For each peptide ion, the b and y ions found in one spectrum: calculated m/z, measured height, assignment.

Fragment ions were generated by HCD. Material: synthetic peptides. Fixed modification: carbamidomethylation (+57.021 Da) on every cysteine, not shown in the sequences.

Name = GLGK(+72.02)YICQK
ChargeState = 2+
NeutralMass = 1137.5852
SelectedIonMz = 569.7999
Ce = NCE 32
m/z (Th), Relative %, annotation
147.113, 66, y1
171.113, 100, b2
228.134, 17, b3
275.171, 22, y2
428.250, 19, b4
484.747, 9, y7^2
591.314, 15, b5
704.398, 6, b6
864.428, 1, b7
968.487, 29, y7

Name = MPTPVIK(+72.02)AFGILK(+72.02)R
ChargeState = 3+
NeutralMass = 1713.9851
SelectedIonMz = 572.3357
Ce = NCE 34
m/z (Th), Relative %, annotation
175.119, 21, y1
229.101, 3, b2
244.663, 3, y3^2
301.205, 3, y4^2
330.148, 12, b3
375.235, 16, y2
403.250, 4, y6^2
420.238, 10, b7^2
427.201, 2, b4
455.757, 2, b8^2
488.319, 56, y3
526.269, 14, b5
601.403, 23, y4
639.353, 21, b6
658.425, 100, y5
805.493, 59, y6
839.470, 11, b7
876.530, 42, y7
910.507, 16, b8
1076.646, 8, y8
1114.597, 3, b10
1189.730, 2, y9

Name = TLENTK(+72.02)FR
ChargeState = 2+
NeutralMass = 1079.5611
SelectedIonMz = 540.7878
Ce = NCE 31
m/z (Th), Relative %, annotation
175.119, 40, y1
215.139, 49, b2
322.187, 24, y2
344.182, 3, b3
380.198, 1, b6^2
490.264, 2, y7^2
522.303, 16, y3
623.351, 19, y4
737.394, 34, y5
866.437, 100, y6
979.521, 6, y7

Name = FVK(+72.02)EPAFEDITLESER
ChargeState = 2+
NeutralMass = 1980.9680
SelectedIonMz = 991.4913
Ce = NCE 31
m/z (Th), Relative %, annotation
175.119, 10, y1
247.144, 10, b2
304.162, 1, y2
391.194, 8, y3
447.260, 50, b3
520.236, 6, y4
576.303, 15, b4
633.320, 6, y5
655.317, 1, y11^2
703.844, 16, y12^2
734.368, 18, y6
744.393, 2, b6
847.452, 17, y7
962.479, 8, y8
1091.521, 14, y9
1238.590, 14, y10
1309.627, 9, y11
1406.680, 100, y12
1535.722, 18, y13
1735.839, 4, y14

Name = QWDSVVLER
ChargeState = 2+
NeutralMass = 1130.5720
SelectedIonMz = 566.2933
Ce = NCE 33
m/z (Th), Relative %, annotation
175.119, 100, y1
304.162, 36, y2
417.246, 53, y3
516.314, 78, y4
517.204, 72, b4
615.382, 45, y5
702.414, 25, y6

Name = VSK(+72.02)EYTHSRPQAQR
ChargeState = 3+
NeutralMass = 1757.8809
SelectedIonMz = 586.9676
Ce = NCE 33
m/z (Th), Relative %, annotation
175.119, 7, y1
187.108, 7, b2
387.224, 3, b3
421.733, 7, y7^2
490.263, 20, y8^2
540.786, 29, y9^2
599.326, 9, y5
622.318, 59, y10^2
686.839, 96, y11^2
786.898, 50, y12^2
830.414, 100, y13^2

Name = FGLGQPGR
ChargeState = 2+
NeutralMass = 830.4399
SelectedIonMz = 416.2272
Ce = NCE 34
m/z (Th), Relative %, annotation
175.119, 39, y1
205.097, 28, b2
229.130, 1, y4^2
232.140, 3, y2
318.181, 3, b3
329.193, 56, y3
375.203, 1, b4
457.252, 8, y4
514.273, 100, y5
627.357, 37, y6
684.379, 85, y7

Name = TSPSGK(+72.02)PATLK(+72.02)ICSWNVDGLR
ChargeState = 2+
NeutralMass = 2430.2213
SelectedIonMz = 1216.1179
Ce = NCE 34
m/z (Th), Relative %, annotation
175.119, 21, y1
189.087, 2, b2
286.140, 4, b3
288.203, 3, y2
345.224, 100, y3
373.172, 4, b4
430.193, 3, b5
460.251, 13, y4
559.320, 7, y5
630.309, 8, b6
673.363, 11, y6
727.362, 4, b7
859.442, 7, y7
946.474, 15, y8
1325.731, 3, b12

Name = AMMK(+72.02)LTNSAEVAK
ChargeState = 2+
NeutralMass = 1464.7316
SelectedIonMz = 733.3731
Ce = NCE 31
m/z (Th), Relative %, annotation
147.113, 29, y1
203.085, 64, b2
218.150, 19, y2
317.218, 22, y3
334.125, 7, b3
446.261, 21, y4
517.298, 11, y5
534.241, 17, b4
566.814, 12, y10^2
575.268, 1, b10^2
604.330, 21, y6
632.334, 9, y11^2
647.326, 3, b5
660.320, 11, b12^2
718.373, 22, y7
748.373, 2, b6
819.421, 95, y8
932.505, 100, y9
1132.621, 33, y10
1263.661, 27, y11